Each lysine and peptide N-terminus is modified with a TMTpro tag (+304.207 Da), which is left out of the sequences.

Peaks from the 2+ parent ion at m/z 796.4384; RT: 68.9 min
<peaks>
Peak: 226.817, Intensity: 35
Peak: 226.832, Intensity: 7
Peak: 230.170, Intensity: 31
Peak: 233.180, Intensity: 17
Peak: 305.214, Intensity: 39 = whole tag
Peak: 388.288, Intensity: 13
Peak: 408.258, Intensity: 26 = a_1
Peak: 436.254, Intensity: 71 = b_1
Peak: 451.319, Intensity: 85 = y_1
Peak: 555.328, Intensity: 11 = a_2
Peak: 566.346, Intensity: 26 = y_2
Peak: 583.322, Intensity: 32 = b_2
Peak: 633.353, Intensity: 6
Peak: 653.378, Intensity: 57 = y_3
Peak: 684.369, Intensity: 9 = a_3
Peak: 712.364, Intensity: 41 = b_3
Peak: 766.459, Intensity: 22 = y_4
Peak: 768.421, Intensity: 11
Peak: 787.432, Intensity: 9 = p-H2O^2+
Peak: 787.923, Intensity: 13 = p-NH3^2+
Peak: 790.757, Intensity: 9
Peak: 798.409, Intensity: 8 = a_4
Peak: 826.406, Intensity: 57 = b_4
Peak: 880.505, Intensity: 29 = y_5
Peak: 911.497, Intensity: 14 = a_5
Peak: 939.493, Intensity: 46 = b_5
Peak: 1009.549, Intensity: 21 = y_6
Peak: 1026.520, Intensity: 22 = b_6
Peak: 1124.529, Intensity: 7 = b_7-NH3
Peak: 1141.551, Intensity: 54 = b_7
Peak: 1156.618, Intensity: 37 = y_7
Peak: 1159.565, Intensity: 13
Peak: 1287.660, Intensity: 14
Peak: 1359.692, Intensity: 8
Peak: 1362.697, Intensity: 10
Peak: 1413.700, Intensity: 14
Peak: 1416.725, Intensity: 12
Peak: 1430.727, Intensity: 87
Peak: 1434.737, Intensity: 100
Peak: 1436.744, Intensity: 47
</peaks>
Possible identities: {"MFENLSDK": "99%"}
PTMs: only the fixed ones | Matched intensity: 63% | Cleavages seen: 7 of 7 | Protein match: Signal recognition particle protein (srp54, Q6ML93) | Residues: 8-15 | Organism: Bdellovibrio bacteriovorus | Order not fixed by the main ion series: none

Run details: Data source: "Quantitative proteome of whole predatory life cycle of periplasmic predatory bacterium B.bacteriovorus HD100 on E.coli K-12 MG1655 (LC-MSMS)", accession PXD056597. The sample comes from Bdellovibrio bacteriovorus HD100. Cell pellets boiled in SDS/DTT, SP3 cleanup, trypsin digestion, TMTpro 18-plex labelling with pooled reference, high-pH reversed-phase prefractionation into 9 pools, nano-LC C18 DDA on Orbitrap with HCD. The protease used was trypsin. Measurements were performed with Orbitrap Fusion Lumos as the instrument.